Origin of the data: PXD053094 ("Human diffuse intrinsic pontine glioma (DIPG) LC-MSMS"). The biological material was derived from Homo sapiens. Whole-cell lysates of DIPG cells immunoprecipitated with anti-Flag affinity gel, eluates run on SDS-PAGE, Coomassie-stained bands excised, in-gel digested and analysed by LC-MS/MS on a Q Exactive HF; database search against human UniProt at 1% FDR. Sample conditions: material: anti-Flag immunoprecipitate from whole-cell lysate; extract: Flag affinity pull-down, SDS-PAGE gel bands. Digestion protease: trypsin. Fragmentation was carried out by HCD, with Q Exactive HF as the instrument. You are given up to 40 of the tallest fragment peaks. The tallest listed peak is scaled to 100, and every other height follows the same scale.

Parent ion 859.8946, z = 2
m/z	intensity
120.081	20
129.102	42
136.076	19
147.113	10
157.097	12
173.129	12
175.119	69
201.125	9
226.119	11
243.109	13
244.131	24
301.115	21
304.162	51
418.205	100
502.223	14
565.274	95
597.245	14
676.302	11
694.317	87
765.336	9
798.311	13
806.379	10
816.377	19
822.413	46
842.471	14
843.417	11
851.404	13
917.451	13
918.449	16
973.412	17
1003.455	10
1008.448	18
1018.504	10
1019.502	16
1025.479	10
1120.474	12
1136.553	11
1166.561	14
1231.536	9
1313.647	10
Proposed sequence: GVSINQFC(triox)KEFNER
Posterior probability: 90%
Calculated mass: 1717.7730 Da; Precursor error: +1.0 ppm; Share of listed intensity explained: 71%; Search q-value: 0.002; Precursor neutral mass: 1717.775 Da
What each peak is:
y(1) +R 175.119
y(2) +E 304.162
y(3) +N 418.205
y(4) +F 565.274
y(5) +E 694.317
y(6) +K 822.413
y(7) +C(triox) 973.412
y(8) +F 1120.474
b(2) +GV 157.097
b(3) +S 244.131
b(9) 1025.479
y(5)-H2O 676.302
b(3)-H2O 226.119
b(9)-NH3 1008.448
a(2) 129.102
internal SI-CO 173.129
internal SI 201.125
internal NQ 243.109
Imm-F 120.081